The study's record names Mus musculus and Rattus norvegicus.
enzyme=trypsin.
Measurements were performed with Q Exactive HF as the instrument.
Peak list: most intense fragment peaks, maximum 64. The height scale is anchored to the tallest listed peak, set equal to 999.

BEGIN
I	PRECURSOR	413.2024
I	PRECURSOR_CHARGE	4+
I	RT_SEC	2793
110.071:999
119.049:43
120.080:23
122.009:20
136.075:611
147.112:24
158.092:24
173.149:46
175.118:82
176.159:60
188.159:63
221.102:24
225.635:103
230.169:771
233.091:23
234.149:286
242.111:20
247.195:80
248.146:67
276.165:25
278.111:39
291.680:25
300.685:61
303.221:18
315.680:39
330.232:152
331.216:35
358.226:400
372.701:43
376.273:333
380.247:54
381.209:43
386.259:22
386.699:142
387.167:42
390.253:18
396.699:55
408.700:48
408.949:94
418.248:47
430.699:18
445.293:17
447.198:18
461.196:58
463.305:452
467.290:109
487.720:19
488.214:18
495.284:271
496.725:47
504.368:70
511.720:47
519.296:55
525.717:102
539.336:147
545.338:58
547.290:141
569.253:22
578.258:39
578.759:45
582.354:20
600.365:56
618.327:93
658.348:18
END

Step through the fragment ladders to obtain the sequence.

A neutral mass of 1648.780 Da follows from the precursor at m/z 413.2024 with charge 4+.

y fragments, read from the C-terminus, starting with one water and one proton (19.018):
y1 376.273: +357.255 = K(+229.16)
y2 463.305: +87.032 = S
y3 600.365: +137.060 = H
Intact peptide (MH+) less the final y ion: 1049.42 = an open gap

The b series is read from the N-terminus and starts from a proton (1.007):
b1 358.226: +357.219 = Q with the terminal +229.16
b2 495.284: +137.058 = H
b3 658.348: +163.064 = Y

Joining the ladders at b 658.348 and y 600.365: 392.08 = an open gap

Sequence with mass gaps: [TMT6plex]-QHY{392.08}HSK[TMT6plex].

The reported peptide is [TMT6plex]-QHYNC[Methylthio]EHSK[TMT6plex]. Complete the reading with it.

392.08: NC[Methylthio]E, 392.082 by calculation
Whole peptide: calculated 1648.786 Da, measured 1648.780.

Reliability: 99%
Fragment matches:
m/z 110.07: Imm-H
m/z 136.08: Imm-Y
m/z 230.17: whole tag
m/z 248.15: b2++
m/z 278.11: internal YN
m/z 291.68: y3-H2O++
m/z 300.69: y3++
m/z 330.23: a1+
m/z 358.23: b1+
m/z 376.27: y1+
m/z 386.70: b4++
m/z 408.70: p-H2O++++
m/z 408.95: p-NH3++++
m/z 430.70: y5-H2O++
m/z 445.29: y2-H2O+
m/z 461.20: b5++
m/z 463.31: y2+
m/z 467.29: a2+
m/z 487.72: y6-H2O++
m/z 488.21: y6-NH3++
m/z 495.28: b2+
m/z 496.73: y6++
m/z 525.72: b6++
m/z 569.25: y7-H2O++
m/z 578.26: y7++
m/z 578.76: y7++ M+1
m/z 582.35: y3-H2O+
m/z 600.37: y3+
m/z 658.35: b3+